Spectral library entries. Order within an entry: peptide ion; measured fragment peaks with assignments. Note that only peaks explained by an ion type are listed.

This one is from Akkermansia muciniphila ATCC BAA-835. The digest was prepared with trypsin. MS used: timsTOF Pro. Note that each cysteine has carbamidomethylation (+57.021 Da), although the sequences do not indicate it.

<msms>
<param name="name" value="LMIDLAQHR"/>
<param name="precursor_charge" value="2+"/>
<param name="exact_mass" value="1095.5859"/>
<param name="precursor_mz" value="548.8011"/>
<moz>217.138 245.132 312.180 342.201 358.216 360.159 370.197 440.235 473.240 511.271 558.333 586.320 607.328 624.353 629.367 657.363 722.356 739.382 834.451 852.465 983.505 1096.592</moz>
<intensity>17 10 6 3 2 10 6 11 11 33 3 3 5 37 3 2 11 100 3 94 37 78</intensity>
<assignment>"a2" "b2" "y2" "int. IDL" "b3" "int. MID" "y6(2+)" "y3" "b4" "y4" "a5" "b5" "y5-17" "y5" "a6" "b6" "y6-17" "y6" "y7-18" "y7" "y8" "p"</assignment>
</msms>
Certainty: 99%

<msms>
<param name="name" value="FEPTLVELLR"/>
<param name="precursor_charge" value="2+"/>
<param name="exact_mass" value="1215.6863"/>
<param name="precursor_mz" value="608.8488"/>
<moz>249.123 277.117 530.330 535.314 588.295 600.342 629.395 742.472 843.522 923.565 940.578</moz>
<intensity>5 9 5 1 2 2 11 10 11 4 100</intensity>
<assignment>"a2" "b2" "y4" "y9(2+)" "b5" "p-17(2+)" "y5" "y6" "y7" "y8-17" "y8"</assignment>
</msms>
Certainty: 99%